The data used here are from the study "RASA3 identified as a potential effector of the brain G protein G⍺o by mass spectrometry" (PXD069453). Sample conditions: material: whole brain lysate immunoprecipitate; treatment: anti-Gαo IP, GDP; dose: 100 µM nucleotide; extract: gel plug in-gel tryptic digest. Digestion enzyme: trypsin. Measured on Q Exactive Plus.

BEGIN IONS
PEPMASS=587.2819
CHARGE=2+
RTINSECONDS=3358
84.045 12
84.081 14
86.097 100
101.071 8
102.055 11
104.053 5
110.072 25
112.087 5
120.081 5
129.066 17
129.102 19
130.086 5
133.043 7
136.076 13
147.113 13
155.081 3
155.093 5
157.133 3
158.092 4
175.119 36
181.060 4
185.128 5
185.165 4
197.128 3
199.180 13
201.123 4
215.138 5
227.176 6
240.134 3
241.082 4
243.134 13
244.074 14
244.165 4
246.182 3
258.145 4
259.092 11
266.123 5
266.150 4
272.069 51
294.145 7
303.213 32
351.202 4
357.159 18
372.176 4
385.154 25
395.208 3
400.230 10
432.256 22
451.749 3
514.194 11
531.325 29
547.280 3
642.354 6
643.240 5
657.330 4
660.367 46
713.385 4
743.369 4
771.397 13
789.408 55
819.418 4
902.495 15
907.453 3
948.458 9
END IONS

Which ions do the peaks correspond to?
y1 +R (175.119); y2 +K (303.213); y3 +E (432.256); y4 +V (531.325); y5 +E (660.367); y6 +E (789.408); y6²⁺ (395.208); y7 +I (902.495); y7²⁺ (451.749); b2 +[-17.0265]-QC[+57.0215] (272.069); b3 +I (385.154); b4 +E (514.194); b5 +E (643.240); y1-NH3 (158.092); y5-H2O (642.354); y6-H2O (771.397); a1 (84.045); a2 (244.074); a3 (357.159); internal IE-CO (215.138); internal EK-H2O (240.134); internal EE-H2O (241.082); internal IE (243.134); internal EK (258.145); internal EE (259.092); internal IEE (372.176); immonium K-NH3 (84.081); immonium L/I (86.097); immonium Q (101.071); immonium E (102.055); immonium R-NH3 (112.087); immonium C(cam) (133.043)

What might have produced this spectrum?
- [-17.0265]-QC[+57.0215]IEEVEKR (99%)

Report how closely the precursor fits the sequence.
The calculated m/z comes out at 587.2821, for an error of -0.3 ppm.

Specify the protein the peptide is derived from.
Active breakpoint cluster region-related protein (Abr, Q5SSL4), residues 666 to 674.

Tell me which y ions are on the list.
y1, y2, y3, y4, y5, y6 and y7.

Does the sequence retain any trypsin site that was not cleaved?
Total missed: 1 (after K8).